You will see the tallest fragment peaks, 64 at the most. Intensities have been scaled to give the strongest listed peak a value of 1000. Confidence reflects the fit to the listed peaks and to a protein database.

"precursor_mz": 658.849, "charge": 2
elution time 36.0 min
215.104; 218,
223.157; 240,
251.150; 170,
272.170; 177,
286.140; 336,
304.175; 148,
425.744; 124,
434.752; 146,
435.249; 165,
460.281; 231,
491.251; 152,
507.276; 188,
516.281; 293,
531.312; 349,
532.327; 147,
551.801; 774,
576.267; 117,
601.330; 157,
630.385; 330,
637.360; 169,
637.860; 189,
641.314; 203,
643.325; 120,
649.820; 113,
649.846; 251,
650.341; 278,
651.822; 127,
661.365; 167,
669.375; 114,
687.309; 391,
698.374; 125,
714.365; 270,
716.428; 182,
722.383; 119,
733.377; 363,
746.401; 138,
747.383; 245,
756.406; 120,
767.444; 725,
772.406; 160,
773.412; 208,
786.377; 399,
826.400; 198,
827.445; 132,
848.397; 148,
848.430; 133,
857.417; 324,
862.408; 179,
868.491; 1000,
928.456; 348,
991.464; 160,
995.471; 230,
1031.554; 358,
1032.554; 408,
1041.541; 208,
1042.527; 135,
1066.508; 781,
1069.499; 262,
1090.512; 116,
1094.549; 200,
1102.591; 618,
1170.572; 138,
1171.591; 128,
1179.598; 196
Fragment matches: none made
Likeliest peptide: no reliable match
Measured neutral mass: 1315.683 Da

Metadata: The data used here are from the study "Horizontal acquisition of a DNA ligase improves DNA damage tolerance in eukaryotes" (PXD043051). Sample source (organism): Adineta vaga. The digest was prepared with trypsin. Analysis was carried out on timsTOF Pro.